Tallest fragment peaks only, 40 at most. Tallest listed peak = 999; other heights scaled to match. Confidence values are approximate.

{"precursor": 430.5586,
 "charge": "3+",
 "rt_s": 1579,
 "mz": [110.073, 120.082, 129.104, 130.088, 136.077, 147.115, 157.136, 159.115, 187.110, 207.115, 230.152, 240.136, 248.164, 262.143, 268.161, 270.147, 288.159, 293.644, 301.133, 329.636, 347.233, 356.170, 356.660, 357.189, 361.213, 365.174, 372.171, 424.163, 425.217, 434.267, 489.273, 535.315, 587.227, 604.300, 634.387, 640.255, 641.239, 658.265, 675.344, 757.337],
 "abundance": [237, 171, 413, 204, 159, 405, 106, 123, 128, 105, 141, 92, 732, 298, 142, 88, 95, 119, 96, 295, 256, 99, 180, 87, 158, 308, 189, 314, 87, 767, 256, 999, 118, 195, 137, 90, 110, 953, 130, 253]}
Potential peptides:
* QKFT[Dehydrated]QADGAVDK (very low, 35%)
* another sequence or form (moderate, 65%)
Observed mass: 1288.654 Da
Interpreted peaks: 120.082 imm. F, 129.104 y1-H2O, 130.088 y1-NH3, 147.115 y1, 240.136 b2-NH3, 262.143 y2, 361.213 y3, 489.273 y5, 604.300 y6, 675.344 y7

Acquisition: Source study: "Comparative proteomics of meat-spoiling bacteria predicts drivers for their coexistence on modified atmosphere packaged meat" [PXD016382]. Experimental condition: material: bacterial cells; medium: meat simulation medium; time: exponential growth phase. The proteins had been digested by trypsin. Which instrument and fragmentation? Q Exactive HF-X and HCD.